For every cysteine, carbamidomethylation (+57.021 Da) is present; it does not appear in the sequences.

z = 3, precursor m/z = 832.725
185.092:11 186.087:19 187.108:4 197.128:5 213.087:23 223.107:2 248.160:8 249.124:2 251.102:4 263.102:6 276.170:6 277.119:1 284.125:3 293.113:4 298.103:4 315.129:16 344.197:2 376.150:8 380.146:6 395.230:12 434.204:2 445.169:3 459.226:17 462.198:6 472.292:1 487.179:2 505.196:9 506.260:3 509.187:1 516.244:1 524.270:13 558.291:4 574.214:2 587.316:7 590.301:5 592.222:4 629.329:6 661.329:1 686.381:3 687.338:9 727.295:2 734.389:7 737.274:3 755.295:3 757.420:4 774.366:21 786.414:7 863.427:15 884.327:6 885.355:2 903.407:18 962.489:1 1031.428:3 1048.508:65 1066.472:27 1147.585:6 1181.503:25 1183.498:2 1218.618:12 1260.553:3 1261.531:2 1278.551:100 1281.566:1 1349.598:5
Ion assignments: 185.092 = internal-PD-CO, 186.087 = b2, 197.128 = internal-PV, 213.087 = internal-PD, 223.107 = internal-SY-CO, 248.160 = y2, 249.124 = internal-FT, 251.102 = internal-SY, 263.102 = internal-FD, 276.170 = internal-FK, 277.119 = internal-EF, 284.125 = internal-APD, 293.113 = internal-YE, 298.103 = b3-NH3, 315.129 = b3, 344.197 = internal-PVF, 376.150 = internal-PDY, 380.146 = internal-YES, 395.230 = y3, 434.204 = a4, 445.169 = b4-NH3, 459.226 = internal-PVFD, 462.198 = b4, 472.292 = internal-FKPV, 505.196 = internal-PDYE, 506.260 = y4-H2O, 509.187 = internal-ESYE, 516.244 = b9-NH3^2+, 524.270 = y4, 558.291 = internal-PVFDV, 592.222 = internal-PDYES, 629.329 = internal-PVFDVA, 774.366 = y6, 786.414 = b7, 903.407 = y7, 1048.508 = b9, 1066.472 = y8, 1147.585 = b10, 1181.503 = y9, 1218.618 = b11, 1261.531 = y10-NH3, 1278.551 = y10, 1349.598 = y11
Best candidate: GQEFKPVFDVAPDYESYEFTK
Certainty: 0.99
Matched intensity: 86% | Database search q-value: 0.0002 | Residues the ladder does not order: G1-Q2, K5-V7, F8-D9, S16-Y17, T20-K21

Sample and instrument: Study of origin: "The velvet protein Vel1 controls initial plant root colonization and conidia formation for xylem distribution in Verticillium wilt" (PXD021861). Sample from Verticillium dahliae JR2. Mycelium grown 72 h in potato dextrose medium; lysate GFP-Trap pull-down, glycine elution, chloroform-methanol precipitation, RapiGest, trypsin digestion, StageTip cleanup; nanoLC on PepMap C18 50 cm column, Q Exactive HF, HCD, label-free quantification. The sample: strain: JR2; material: mycelium; medium: potato dextrose medium; time: 72 h growth; extract: GFP-Trap affinity pull-down. The digesting enzyme was trypsin. MS used: Q Exactive HF. Where isotope peaks gave a fragment's charge, it was converted to its singly charged m/z.